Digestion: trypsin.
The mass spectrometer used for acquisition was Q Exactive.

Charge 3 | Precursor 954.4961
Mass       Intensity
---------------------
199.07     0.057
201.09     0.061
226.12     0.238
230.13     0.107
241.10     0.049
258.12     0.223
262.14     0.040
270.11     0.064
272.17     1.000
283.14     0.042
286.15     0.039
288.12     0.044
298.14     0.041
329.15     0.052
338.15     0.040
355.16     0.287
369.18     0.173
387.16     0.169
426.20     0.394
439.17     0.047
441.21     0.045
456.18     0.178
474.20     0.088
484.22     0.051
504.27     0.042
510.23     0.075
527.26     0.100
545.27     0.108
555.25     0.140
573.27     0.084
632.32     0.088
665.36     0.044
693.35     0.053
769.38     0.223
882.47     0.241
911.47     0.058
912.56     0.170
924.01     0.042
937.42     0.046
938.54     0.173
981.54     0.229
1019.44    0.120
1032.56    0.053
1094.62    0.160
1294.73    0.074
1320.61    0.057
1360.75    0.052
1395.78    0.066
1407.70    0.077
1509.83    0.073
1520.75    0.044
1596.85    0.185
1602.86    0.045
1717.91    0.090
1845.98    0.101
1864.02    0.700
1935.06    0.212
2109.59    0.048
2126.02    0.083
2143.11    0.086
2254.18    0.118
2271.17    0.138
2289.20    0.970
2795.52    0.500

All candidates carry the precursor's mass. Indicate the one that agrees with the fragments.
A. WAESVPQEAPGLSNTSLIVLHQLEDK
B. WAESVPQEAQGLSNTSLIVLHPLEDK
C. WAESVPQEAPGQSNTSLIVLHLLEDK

Candidate A: WAESVPQEAPGLSNTSLIVLHQLEDK. Matched b and y ions by option: 19 for A, 10 for B and 10 for C.

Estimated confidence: very strong
Explained peaks:
262.14,y_2
504.27,y_4
632.32,y_5
769.38,y_6
882.47,y_7
981.54,y_8
1094.62,y_9
1294.73,y_11
1395.78,y_12
1509.83,y_13
1596.85,y_14
1864.02,y_17
1935.06,y_18
1032.56,y_19^2+
2289.20,y_21
258.12,b_2
387.16,b_3
474.20,b_4
573.27,b_5
924.01,y_17-NH3^2+
456.18,b_4-H2O
555.25,b_5-H2O
230.13,a_2
545.27,a_5
201.09,internal AE
226.12,internal PQ
270.11,internal AES-H2O
288.12,internal AES
298.14,internal EAP
329.15,internal QEA
355.16,internal PQE
426.20,internal PQEA